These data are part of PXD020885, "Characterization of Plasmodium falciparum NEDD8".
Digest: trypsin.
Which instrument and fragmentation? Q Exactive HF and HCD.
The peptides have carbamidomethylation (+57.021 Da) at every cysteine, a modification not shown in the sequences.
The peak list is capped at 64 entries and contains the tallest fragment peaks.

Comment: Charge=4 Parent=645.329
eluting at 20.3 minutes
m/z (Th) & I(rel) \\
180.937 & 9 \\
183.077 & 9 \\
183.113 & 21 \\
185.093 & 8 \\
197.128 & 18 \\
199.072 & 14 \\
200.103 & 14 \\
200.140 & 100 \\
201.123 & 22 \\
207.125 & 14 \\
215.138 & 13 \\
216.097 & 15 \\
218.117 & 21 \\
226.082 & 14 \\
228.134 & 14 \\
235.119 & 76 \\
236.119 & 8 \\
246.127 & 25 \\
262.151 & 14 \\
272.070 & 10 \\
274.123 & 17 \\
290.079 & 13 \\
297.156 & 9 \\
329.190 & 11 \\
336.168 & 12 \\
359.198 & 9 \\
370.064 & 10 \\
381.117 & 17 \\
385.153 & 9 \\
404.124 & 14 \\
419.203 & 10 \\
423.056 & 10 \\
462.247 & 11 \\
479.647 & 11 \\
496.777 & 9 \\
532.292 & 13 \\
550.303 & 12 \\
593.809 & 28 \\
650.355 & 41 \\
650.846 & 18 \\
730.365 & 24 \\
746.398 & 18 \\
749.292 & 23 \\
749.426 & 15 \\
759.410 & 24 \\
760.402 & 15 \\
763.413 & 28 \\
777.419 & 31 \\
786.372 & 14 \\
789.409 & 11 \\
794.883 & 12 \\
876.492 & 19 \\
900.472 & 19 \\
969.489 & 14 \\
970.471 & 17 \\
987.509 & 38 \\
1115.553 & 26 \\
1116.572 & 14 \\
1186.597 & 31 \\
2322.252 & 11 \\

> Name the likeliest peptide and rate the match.
NLPHTTLVNECIAQSHQRFNAK - 0.99

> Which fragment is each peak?
int(TL-H2O) = 197.128, int(AQ) = 200.103, a_2 = 200.140, y_2-NH3 = 201.123, int(PH-CO) = 207.125, int(TL) = 215.138, int(QS) = 216.097, b_2 = 228.134, int(PH) = 235.119, int(CI-CO) = 246.127, int(EC-H2O) = 272.070, int(CI) = 274.123, int(EC) = 290.079, int(PHT) = 336.168, int(NEC) = 404.124, b_4 = 462.247, y_10++ = 593.809, y_11++ = 650.355, y_12++ = 730.365, y_6-NH3 = 746.398, a_7 = 749.426, b_7-H2O = 759.410, b_7-NH3 = 760.402, y_6 = 763.413, b_7 = 777.419, y_13-NH3++ = 786.372, y_13++ = 794.883, b_8 = 876.492, y_7 = 900.472, y_8-H2O = 969.489, y_8-NH3 = 970.471, y_8 = 987.509, y_9 = 1115.553, y_10 = 1186.597